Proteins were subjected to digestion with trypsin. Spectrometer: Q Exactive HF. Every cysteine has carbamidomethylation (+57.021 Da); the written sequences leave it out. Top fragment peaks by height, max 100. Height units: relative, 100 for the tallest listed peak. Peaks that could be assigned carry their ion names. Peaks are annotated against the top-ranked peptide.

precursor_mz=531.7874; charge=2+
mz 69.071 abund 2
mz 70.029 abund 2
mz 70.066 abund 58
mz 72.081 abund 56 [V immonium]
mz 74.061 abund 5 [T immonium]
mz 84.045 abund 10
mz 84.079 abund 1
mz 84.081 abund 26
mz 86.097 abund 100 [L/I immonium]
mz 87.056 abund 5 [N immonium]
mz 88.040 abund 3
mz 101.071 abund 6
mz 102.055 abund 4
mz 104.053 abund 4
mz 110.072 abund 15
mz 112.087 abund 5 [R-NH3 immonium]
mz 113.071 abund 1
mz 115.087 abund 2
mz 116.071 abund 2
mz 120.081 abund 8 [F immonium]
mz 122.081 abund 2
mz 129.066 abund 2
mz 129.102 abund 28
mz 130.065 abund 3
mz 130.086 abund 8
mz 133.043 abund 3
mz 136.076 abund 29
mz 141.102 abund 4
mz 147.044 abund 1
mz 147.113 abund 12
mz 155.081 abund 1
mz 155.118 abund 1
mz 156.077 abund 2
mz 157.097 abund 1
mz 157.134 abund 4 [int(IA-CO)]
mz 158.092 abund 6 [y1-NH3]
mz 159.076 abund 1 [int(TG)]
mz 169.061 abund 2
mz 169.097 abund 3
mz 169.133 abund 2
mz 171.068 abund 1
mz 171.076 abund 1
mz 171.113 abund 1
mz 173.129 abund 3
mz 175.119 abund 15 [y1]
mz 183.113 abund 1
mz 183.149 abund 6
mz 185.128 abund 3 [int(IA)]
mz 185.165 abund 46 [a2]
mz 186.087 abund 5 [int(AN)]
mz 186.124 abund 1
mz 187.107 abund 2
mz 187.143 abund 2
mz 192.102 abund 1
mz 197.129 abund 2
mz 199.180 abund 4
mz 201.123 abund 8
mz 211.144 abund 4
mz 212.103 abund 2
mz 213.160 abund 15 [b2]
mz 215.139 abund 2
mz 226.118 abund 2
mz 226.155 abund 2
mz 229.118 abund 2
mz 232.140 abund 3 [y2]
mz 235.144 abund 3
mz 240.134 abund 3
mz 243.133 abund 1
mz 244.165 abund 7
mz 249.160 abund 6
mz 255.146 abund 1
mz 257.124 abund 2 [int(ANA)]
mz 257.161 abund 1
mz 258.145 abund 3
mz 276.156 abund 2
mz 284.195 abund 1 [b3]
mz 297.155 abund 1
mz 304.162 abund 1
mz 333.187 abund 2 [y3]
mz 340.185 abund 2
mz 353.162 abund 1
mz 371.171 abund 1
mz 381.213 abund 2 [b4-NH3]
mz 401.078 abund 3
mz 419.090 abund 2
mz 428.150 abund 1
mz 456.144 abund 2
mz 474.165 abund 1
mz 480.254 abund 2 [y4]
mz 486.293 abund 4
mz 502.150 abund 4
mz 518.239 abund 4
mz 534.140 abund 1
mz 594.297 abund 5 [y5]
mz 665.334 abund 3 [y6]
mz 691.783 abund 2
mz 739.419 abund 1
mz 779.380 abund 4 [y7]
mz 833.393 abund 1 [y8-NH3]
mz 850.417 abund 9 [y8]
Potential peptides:
  VIANANFTGR [0.99]
PTMs: none
Chemical formula: C46H75N15O14
Monoisotopic mass: 1061.5618 Da
Mass error: -1.5 ppm
Share of listed intensity explained: 47%
Bond coverage: 8 of 9
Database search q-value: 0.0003
Order not shown by the fragments: V1-I2